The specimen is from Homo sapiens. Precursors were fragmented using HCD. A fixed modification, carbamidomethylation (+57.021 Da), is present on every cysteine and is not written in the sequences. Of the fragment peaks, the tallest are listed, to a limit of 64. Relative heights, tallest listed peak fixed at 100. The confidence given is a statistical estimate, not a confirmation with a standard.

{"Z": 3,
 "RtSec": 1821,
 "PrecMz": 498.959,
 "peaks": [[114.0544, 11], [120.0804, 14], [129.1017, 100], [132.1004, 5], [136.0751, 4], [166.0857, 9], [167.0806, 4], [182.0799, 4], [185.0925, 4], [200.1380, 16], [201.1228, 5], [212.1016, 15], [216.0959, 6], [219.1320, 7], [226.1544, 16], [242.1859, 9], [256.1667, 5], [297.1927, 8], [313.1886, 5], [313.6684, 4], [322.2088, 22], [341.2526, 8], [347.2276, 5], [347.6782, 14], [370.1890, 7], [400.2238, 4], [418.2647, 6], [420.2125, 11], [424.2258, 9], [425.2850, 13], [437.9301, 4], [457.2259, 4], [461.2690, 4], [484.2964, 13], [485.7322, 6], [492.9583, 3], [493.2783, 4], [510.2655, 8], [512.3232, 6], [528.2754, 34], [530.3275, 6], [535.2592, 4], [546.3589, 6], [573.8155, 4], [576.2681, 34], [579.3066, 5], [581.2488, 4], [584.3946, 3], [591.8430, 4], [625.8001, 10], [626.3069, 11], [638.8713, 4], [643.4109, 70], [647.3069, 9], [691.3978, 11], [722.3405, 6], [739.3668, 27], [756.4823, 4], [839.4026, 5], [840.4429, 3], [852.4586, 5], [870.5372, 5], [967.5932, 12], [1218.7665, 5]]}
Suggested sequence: [+42.0106]-AAKSQPNIPKAKSL [0.99]
Modified residues: acetylation on the N-terminus | Chemical formula: C66H115N19O20 | Monoisotopic mass: 1493.8566 Da | Matched intensity: 52% | Bond coverage: 12 of 13 | From protein: 7-dehydrocholesterol reductase (DHCR7, Q9UBM7) | Location: 2-15 | Taxon: Homo sapiens
Assignments: y6 (643.4109) | b5 (528.2754) | b7 (739.3668) | y6²⁺ (322.2088) | internal-PK (226.1544) | internal-AK (200.1380) | internal-PN (212.1016) | internal-PKAK (425.2850) | y9²⁺ (484.2964) | y9 (967.5932) | b1 (114.0544) | internal-PKA (297.1927) | b5-H2O (510.2655) | y2 (219.1320) | b7²⁺ (370.1890) | internal-SQ (216.0959) | b7-NH3 (722.3405) | y4 (418.2647) | y5 (546.3589) | b3 (313.1886) | b8 (852.4586) | y3 (347.2276) | y2-H2O (201.1228) | y8 (870.5372) | y1 (132.1004) | b12²⁺ (638.8713) | b2 (185.0925) | y11²⁺ (591.8430) | b2-H2O (167.0806) | precursor-NH3³⁺ (493.2783) | precursor-H2O³⁺ (492.9583)